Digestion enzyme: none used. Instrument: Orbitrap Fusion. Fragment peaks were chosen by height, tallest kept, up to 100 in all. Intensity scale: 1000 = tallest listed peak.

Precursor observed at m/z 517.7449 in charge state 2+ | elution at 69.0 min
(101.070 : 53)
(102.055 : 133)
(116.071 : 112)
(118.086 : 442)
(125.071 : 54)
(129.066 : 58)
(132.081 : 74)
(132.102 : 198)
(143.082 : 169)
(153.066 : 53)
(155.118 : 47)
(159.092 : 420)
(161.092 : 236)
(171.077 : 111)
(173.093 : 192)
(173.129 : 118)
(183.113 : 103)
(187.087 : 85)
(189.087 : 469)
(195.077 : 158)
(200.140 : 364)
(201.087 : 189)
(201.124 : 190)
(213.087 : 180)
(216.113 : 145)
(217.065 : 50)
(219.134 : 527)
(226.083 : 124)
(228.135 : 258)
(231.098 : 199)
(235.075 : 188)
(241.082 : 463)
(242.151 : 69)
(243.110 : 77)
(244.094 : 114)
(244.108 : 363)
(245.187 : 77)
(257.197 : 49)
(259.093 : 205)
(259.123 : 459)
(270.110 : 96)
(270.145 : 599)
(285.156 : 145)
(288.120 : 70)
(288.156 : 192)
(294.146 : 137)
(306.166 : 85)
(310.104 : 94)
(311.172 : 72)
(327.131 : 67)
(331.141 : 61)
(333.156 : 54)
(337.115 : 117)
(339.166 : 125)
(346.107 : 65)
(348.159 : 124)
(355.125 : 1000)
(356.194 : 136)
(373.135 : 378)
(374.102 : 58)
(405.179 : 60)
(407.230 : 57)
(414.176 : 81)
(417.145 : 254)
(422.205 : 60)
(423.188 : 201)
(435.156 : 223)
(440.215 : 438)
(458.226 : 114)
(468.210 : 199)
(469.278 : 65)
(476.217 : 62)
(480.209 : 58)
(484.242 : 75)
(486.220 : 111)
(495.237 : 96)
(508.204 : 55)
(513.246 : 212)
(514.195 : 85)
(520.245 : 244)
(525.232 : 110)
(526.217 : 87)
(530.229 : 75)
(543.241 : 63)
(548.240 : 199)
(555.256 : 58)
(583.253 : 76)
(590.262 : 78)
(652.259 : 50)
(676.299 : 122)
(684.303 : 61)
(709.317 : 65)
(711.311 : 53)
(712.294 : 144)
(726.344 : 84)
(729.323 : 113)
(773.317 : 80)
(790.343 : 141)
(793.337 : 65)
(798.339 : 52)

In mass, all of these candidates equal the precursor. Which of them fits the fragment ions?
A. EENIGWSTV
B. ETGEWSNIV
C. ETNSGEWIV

A fits best. For the b and y ions, the match counts are 8 for A, 3 for B and 2 for C.

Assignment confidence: very strong, 99%
Peak identities: [(118.09, "y1"), (219.13, "y2"), (306.17, "y3"), (259.09, "b2"), (373.14, "b3"), (486.22, "b4"), (543.24, "b5"), (729.32, "b6"), (201.12, "y2-H2O"), (288.16, "y3-H2O"), (241.08, "b2-H2O"), (355.13, "b3-H2O"), (468.21, "b4-H2O"), (525.23, "b5-H2O"), (526.22, "b5-NH3"), (711.31, "b6-H2O"), (712.29, "b6-NH3"), (798.34, "b7-H2O"), (102.06, "a1"), (231.10, "a2"), (458.23, "a4"), (285.16, "internal-NIG"), (331.14, "internal-GWS"), (159.09, "Imm-W")]